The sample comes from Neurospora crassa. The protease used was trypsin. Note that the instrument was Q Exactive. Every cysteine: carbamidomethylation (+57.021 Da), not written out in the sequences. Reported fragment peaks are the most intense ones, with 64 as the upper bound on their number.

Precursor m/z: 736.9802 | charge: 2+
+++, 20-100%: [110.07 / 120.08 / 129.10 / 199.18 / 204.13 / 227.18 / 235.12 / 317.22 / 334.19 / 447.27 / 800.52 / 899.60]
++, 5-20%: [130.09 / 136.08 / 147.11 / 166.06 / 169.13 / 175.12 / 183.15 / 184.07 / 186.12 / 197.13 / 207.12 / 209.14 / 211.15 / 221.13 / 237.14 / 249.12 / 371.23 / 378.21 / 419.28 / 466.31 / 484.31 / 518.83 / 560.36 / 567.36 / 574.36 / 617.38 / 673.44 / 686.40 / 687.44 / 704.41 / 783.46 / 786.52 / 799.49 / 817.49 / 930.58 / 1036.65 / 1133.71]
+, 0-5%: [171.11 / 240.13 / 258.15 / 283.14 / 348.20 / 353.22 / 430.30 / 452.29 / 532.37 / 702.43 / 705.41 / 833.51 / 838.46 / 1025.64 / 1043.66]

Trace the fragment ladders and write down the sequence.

For the precursor at m/z 736.9802 in charge state 2+, the neutral mass is 1471.946 Da.

The y series is read from the C-terminus and starts from water plus a proton (19.018):
y1 147.11: +128.09 = K
y2 204.13: +57.02 = G
y3 317.22: +113.09 = L/I
y4 430.30: +113.08 = L/I
y(n) 687.44: +257.14 = a gap, perhaps E + K, or R + T
y(n) 800.52: +113.08 = L/I
y(n) 1036.65: +236.13 = a gap, perhaps H + V
y(n) 1133.71: +97.06 = P
Step from the final y ion to the whole peptide (MH+): 339.24 = an unread stretch

b series, read from the N-terminus, starting from a proton (1.007):
b2 227.18: +226.17 = maybe L/I + L/I
b(n) 673.44: +446.26 = an unread stretch
b(n) 786.52: +113.08 = L/I
b(n) 1043.66: +257.14 = a gap, perhaps E + K, or R + T

Across the two ladders, b 227.18 to the complement of y 1133.71: 113.07 = L/I

Result: [gap 226.17]LP[gap 236.13]L[gap 257.14]LLGK, incomplete where a mass is shown. Any L could be I.

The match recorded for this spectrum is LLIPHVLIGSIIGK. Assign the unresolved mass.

226.17 = LL (calculated 226.168)
236.13 = HV (calculated 236.127)
257.14 = IGS (calculated 257.138)
Its calculated mass is 1471.949 Da, and the precursor gives 1471.946.

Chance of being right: 0.99
Peak assignments:
110.07,imm H
129.10,y1-H2O
130.09,y1-NH3
147.11,y1
171.11,internal IG
183.15,internal IP-CO
186.12,y2-H2O
199.18,a2
204.13,y2
207.12,internal PH-CO
209.14,internal HV-CO
211.15,internal IP
227.18,b2
235.12,internal PH
237.14,internal HV
240.13,internal IGS-H2O
258.15,internal IGS
317.22,y3
334.19,internal PHV
348.20,internal IPH
371.23,internal LIGS
430.30,y4
447.27,internal IPHV
518.83,y10 2+
560.36,internal PHVLI
567.36,y11 2+
617.38,internal PHVLIG
673.44,b6
687.44,y7
786.52,b7
800.52,y8
1025.64,b10-H2O
1036.65,y10
1043.66,b10
1133.71,y11